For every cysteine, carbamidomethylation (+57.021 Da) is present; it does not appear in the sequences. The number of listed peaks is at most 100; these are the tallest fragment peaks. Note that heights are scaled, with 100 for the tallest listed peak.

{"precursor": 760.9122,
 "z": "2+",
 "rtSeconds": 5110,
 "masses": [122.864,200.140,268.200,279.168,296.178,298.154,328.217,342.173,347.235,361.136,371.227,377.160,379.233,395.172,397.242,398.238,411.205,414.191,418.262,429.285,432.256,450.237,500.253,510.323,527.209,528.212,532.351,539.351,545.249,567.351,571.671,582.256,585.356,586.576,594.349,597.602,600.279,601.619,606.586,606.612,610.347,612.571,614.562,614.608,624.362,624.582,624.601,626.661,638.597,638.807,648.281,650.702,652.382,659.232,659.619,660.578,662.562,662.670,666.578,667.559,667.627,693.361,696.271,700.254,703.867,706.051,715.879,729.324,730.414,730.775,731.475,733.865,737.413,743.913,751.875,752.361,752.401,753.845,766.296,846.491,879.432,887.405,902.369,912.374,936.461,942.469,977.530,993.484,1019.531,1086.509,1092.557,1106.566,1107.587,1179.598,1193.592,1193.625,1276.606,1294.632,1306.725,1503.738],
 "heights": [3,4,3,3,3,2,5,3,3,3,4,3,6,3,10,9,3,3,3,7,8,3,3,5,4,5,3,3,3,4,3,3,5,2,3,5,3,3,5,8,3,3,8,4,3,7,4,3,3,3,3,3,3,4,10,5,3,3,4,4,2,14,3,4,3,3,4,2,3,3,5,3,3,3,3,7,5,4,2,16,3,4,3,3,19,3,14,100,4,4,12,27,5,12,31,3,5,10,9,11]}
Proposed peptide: TLLSIGGWNFGTVR (almost certain, 99%)
Precursor error: -3.2 ppm | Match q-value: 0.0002 | Protein match: Oviduct-specific glycoprotein (OVGP1, Q28042) | Protein's organism: Bos taurus | Observed mass: 1519.810 Da
Peak assignments: b(3) = 328.217, internal LSIG = 371.227, b(4)-H2O = 397.242, y(4) = 432.256, b(5)-H2O = 510.323, b(6)-H2O = 567.351, b(6) = 585.356, b(7)-H2O = 624.362, y(6) = 693.361, prec-NH3++ = 752.401, y(7) = 879.432, y(8) = 936.461, y(9) = 993.484, y(10) = 1106.566, y(11) = 1193.592
Probable co-eluting peptide: NLNSDMDSILASLK, charge 2, m/z 760.88; its peaks: b(3) = 342.173, y(4) = 418.262, y(8) = 846.491, y(9) = 977.530, y(10) = 1092.557

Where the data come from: The sample originates from Bos taurus. Digested with trypsin. Run on timsTOF.